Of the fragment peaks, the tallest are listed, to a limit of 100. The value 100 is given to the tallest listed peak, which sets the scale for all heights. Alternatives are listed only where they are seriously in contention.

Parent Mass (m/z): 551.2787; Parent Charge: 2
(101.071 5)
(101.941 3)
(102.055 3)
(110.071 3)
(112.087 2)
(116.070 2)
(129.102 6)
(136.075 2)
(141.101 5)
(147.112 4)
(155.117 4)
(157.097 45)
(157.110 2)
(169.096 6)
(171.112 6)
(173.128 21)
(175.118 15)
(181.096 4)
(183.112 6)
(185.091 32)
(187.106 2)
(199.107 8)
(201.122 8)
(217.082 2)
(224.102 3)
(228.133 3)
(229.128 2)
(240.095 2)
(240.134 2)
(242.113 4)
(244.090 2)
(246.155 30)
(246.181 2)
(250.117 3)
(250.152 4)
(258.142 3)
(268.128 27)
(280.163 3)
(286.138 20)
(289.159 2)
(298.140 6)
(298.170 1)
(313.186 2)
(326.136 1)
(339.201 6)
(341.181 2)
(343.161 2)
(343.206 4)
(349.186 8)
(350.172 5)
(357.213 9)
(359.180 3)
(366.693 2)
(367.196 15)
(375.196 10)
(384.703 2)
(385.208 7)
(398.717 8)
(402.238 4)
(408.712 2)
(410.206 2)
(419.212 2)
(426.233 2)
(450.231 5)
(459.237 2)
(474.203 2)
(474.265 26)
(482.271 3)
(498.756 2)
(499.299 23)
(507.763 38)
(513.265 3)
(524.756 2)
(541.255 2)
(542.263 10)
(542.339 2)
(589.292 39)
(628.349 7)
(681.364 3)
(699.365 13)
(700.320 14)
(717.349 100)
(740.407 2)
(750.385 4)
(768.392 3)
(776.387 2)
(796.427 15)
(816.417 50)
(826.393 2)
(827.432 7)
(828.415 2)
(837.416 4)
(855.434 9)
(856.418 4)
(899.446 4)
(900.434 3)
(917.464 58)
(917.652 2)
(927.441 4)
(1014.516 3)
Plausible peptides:
#1 SPTVQDVEAR	near certain
Molecular formula: C45H76N14O18
Calculated mass: 1100.5462 Da
Precursor error: -3.0 ppm
Share of listed intensity explained: 74%
What each peak is: 101.071 imm. Q, 102.055 imm. E, 112.087 imm. R-NH3, 157.097 a2, 157.110 y1-H2O, 171.112 int PT-CO, 173.128 int TV-CO, 175.118 y1, 181.096 int PT-H2O, 183.112 int TV-H2O, 185.091 b2, 199.107 int PT, 201.122 int TV, 228.133 int VQ, 229.128 y2-NH3, 244.090 int QD, 246.155 y2, 258.142 a3, 268.128 b3-H2O, 286.138 b3, 343.161 int VQD, 350.172 y6-H2O++, 357.213 a4, 359.180 y6++, 367.196 b4-H2O, 375.196 y3, 385.208 b4, 408.712 y7++, 426.233 int PTVQ, 450.231 y8-H2O++, 459.237 y8++, 474.265 y4, 498.756 y9-H2O++, 507.763 y9++, 513.265 b5, 589.292 y5, 700.320 y6-NH3, 717.349 y6, 816.417 y7, 899.446 a9, 900.434 y8-NH3, 917.464 y8, 927.441 b9, 1014.516 y9
Probably mixed in: VSRPPGSSSPAEPLNR (3+, m/z 550.96): 187.106 b2, 289.159 y2, 343.206 b3, 499.299 y4, 681.364 b7, 768.392 b8, 796.427 y7, 855.434 b9

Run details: Sampled organism(s): Marchantia polymorpha. Conditions of this sample: run type: fraction series; material: thallus with rhizoids; pooled conditions: Tak-1, Tak-2, Mpfer-1, Mpmri-1; extract: strong cation exchange fractionation; fraction: SCX fraction 8. Digestion of the proteins employed trypsin. The instrument was Q Exactive Plus, and the fragmentation method was HCD.